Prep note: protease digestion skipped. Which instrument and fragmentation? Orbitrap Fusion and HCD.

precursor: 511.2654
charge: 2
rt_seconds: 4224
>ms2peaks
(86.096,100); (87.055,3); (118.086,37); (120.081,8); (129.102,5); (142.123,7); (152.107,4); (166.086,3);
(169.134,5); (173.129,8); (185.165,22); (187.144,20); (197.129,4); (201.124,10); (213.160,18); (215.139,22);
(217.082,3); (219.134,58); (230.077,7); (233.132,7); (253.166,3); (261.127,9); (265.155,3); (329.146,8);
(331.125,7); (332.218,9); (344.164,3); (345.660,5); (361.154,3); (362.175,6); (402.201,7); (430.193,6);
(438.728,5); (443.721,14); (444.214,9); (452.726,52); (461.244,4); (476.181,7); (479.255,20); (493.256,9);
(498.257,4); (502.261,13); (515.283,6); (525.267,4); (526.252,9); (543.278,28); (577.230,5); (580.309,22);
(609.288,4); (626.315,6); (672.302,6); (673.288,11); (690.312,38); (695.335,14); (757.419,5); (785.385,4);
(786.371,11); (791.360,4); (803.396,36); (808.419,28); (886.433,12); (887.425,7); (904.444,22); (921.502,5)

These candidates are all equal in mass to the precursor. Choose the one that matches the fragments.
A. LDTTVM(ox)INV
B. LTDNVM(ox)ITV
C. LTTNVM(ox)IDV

It's B: LTDNVM(ox)ITV.

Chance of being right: 0.99
Fragment ions: 86.096 is immonium L/I; 87.055 is immonium N; 118.086 is y1; 187.144 is a2; 197.129 is b2-H2O; 201.124 is y2-H2O; 215.139 is b2; 217.082 is int. TD; 219.134 is y2; 230.077 is int. DN; 233.132 is int. M(ox)I-CO; 261.127 is int. M(ox)I; 329.146 is int. DNV; 331.125 is int. TDN; 332.218 is y3; 344.164 is int. M(ox)IT-H2O; 361.154 is int. NVM(ox); 362.175 is int. M(ox)IT; 430.193 is int. TDNV; 444.214 is b4; 461.244 is y4-H2O; 476.181 is int. DNVM(ox); 479.255 is y4; 502.261 is precursor-H2O^2; 515.283 is a5; 525.267 is b5-H2O; 526.252 is b5-NH3; 543.278 is b5; 626.315 is b6-CH4SO; 672.302 is b6-H2O; 673.288 is b6-NH3; 690.312 is b6; 785.385 is b7-H2O; 786.371 is b7-NH3; 803.396 is b7; 886.433 is b8-H2O; 887.425 is b8-NH3; 904.444 is b8